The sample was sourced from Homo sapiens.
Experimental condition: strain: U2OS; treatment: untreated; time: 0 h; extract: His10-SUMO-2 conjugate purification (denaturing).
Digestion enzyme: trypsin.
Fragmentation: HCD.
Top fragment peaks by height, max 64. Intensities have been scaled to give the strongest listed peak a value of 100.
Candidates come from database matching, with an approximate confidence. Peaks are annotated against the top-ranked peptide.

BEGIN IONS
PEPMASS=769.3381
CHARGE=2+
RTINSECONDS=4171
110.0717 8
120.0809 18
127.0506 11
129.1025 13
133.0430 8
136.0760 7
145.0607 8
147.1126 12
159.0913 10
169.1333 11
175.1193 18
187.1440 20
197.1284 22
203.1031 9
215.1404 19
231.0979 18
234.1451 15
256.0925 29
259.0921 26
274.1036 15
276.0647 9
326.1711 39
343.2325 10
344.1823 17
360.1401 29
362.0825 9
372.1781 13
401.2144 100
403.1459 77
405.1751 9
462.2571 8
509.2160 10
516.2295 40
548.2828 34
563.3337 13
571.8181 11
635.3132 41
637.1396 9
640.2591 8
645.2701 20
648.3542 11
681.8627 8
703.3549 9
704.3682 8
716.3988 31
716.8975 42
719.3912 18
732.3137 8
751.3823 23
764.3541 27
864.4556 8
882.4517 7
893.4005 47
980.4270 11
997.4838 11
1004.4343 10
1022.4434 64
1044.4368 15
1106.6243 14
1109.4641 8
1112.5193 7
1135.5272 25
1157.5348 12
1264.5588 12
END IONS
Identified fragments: 120.08 (immonium F) | 145.06 (b_1) | 175.12 (y_1) | 231.10 (internal-EE-CO) | 256.09 (b_2-H2O) | 259.09 (internal-EE) | 274.10 (b_2) | 372.18 (internal-EEL) | 401.21 (y_3) | 403.15 (b_3) | 516.23 (b_4) | 548.28 (y_4) | 635.31 (y_5) | 645.27 (b_5) | 764.35 (y_6) | 893.40 (y_7) | 1004.43 (y_8-H2O) | 1022.44 (y_8) | 1135.53 (y_9) | 1264.56 (y_10)
Best candidate: [Carbamyl]-TEELEEESFPER - 99%
Modified residues: carbamylation on the N-terminus
Formula: C64H96N16O28
Precursor error: +2.4 ppm
Share of listed intensity explained: 52%
From protein: Thyroid hormone receptor-associated protein 3 (THRAP3, Q9Y2W1)
Residues: 487-498
Neutral mass: 1536.662 Da